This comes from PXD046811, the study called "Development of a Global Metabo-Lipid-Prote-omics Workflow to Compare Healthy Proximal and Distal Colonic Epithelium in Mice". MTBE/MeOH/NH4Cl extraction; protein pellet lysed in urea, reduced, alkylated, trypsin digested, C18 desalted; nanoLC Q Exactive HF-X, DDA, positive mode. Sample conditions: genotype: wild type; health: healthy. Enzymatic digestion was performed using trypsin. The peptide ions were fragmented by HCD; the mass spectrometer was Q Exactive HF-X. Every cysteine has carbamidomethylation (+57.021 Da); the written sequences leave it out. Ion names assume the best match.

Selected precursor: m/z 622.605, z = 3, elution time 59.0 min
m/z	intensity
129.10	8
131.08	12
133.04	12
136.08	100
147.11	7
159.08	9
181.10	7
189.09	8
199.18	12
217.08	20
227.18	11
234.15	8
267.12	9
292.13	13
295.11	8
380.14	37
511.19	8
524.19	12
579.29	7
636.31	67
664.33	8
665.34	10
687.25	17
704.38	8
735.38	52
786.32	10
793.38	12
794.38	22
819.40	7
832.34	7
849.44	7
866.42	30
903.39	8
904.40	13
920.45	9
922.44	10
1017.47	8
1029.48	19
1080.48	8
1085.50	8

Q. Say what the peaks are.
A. y1 = 147.11; y6 = 704.38; y7 = 819.40; y8 = 920.45; y9 = 1080.48; b4 = 524.19; b5 = 687.25; b6 = 786.32; y1-18 = 129.10; imm. C(cam) = 133.04; imm. Y = 136.08

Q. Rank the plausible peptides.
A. HPECYVCTDCGINLK
ID confidence: 99%
Further peaks fit a co-eluting peptide: TDYMVGSYGPR, 2+, precursor 623.28. Ions: b2 = 217.08; b3 = 380.14; b4 = 511.19; y5 = 579.29; y6 = 636.31; y7 = 735.38; y8 = 866.42; y9 = 1029.48